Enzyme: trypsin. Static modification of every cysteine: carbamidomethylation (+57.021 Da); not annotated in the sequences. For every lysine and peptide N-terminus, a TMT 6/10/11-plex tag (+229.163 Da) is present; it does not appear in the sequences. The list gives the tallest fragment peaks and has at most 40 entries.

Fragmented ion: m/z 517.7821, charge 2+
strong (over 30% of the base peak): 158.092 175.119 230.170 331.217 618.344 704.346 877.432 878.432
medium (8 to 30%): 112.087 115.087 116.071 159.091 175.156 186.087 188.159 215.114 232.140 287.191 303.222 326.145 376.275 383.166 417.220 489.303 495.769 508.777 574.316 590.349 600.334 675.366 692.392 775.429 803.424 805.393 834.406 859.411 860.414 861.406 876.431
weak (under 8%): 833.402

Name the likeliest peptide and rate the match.
TWTGQGR
Reliability: 95%

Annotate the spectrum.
{"y1": 175.119, "y2": 232.140, "y4": 417.220, "y6": 704.346, "b1": 331.217, "b3": 618.344, "b4": 675.366, "b5": 803.424, "y1-NH3": 158.092, "y2-NH3": 215.114, "b3-H2O": 600.334, "a1": 303.222, "a2": 489.303, "a3": 590.349, "a5": 775.429, "prec-H2O^2+": 508.777, "internal GQ": 186.087, "imm(R-NH3)": 112.087, "imm(W)": 159.091, "whole tag": 230.170}